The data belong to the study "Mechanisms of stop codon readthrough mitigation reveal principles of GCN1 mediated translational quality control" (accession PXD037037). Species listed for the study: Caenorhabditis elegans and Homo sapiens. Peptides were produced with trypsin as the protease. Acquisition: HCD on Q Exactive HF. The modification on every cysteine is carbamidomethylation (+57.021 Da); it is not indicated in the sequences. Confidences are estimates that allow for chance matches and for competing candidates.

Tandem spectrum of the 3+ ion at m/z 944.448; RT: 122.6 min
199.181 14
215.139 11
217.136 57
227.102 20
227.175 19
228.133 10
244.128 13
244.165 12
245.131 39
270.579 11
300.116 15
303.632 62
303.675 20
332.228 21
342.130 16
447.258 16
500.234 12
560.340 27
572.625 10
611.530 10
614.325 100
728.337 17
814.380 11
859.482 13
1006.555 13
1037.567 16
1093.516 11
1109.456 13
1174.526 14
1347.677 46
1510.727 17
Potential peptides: {"LMSDPDSSIIDFYPEDFAIDLN[Deamidated]GKK": "90%"}
Modified residues: deamidation on N22; Chemical formula: C127H191N27O44S; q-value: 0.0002; Measured neutral mass: 2830.322 Da; Order taken from the database: L1-M2, S3-D11, P14-D16, A18-D20, G23-K25
Annotation:
199.181 14 ?
215.139 11 ?
217.136 57 a2
227.102 20 ?
227.175 19 ?
228.133 10 ?
244.128 13 ?
244.165 12 ?
245.131 39 b2
270.579 11 ?
300.116 15 int SDP
303.632 62 ?
303.675 20 ?
332.228 21 y3
342.130 16 int PED
447.258 16 y4
500.234 12 int PDSSI
560.340 27 y5
572.625 10 ?
611.530 10 ?
614.325 100 ?
728.337 17 ?
814.380 11 ?
859.482 13 y8
1006.555 13 y9
1037.567 16 ?
1093.516 11 ?
1109.456 13 ?
1174.526 14 b11
1347.677 46 y12
1510.727 17 y13